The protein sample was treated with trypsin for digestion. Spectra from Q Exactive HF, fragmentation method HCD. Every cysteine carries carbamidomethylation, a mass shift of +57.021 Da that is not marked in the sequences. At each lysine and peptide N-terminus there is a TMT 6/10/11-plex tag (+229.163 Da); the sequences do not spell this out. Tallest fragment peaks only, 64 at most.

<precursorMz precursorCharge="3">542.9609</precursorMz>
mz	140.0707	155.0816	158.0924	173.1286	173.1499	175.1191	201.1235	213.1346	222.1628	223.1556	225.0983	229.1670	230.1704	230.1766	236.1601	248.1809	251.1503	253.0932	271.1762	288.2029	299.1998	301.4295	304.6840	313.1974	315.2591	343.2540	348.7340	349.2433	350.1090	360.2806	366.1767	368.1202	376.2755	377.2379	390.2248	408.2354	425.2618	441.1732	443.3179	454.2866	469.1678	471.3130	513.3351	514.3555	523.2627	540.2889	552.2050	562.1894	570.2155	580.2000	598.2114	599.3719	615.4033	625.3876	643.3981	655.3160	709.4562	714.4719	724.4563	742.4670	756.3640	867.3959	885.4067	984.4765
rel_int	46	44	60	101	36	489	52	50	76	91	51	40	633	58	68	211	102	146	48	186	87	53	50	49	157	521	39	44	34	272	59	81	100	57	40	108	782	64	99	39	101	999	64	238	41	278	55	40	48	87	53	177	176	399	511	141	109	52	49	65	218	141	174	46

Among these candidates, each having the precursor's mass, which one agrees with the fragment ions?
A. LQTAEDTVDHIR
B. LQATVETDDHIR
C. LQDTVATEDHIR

Result: B, LQATVETDDHIR.

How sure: 99%
Fragment assignments:
158.0924,y1-NH3
173.1286,internal TV-CO
175.1191,y1
201.1235,internal TV
213.1346,y3(2+)
223.1556,internal HI-CO
225.0983,internal DH-CO
230.1704,intact tag
251.1503,internal HI
253.0932,internal DH
271.1762,y2-NH3
288.2029,y2
315.2591,a1
343.2540,b1
366.1767,internal DHI
368.1202,internal DDH
408.2354,y3-NH3
425.2618,y3
443.3179,a2
454.2866,b2-NH3
469.1678,internal TDDH
471.3130,b2
514.3555,a3
523.2627,y4-NH3
540.2889,y4
615.4033,a4
625.3876,b4-H2O
643.3981,b4
655.3160,y5
714.4719,a5
724.4563,b5-H2O
742.4670,b5
756.3640,y6
867.3959,y7-H2O
885.4067,y7
984.4765,y8